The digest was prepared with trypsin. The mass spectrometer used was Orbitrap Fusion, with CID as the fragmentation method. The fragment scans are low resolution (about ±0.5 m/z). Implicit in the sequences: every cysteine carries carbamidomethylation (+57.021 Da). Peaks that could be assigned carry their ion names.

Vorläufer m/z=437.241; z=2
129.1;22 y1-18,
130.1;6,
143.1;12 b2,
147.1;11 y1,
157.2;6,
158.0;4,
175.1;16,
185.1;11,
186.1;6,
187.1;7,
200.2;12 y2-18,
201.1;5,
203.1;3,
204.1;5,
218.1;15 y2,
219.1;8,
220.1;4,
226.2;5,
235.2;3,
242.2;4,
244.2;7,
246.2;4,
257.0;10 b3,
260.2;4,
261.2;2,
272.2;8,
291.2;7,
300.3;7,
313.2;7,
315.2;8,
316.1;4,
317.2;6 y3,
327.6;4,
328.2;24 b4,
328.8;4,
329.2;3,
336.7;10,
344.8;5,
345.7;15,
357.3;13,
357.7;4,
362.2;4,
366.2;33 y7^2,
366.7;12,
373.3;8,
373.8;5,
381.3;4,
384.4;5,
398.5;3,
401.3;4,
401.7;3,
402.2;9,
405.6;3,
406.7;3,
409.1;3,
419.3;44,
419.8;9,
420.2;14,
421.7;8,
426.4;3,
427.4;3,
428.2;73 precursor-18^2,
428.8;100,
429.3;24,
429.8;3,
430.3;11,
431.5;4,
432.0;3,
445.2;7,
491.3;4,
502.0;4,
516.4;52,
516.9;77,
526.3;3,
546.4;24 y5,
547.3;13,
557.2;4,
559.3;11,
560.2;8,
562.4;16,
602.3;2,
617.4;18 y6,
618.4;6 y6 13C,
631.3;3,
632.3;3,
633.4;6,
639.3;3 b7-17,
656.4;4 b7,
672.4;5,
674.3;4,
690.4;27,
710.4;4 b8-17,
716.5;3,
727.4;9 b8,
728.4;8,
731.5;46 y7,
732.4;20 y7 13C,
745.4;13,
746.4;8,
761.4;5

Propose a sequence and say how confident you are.
  AANATQVAK | secure

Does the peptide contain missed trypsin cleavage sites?
None.

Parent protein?
Small EDRK-rich factor-like N-terminal domain-containing protein (AB1Y20_018123, A0AB34JQ11), residues 82 to 90.

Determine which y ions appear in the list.
y1, y2, y3, y5, y6 and y7.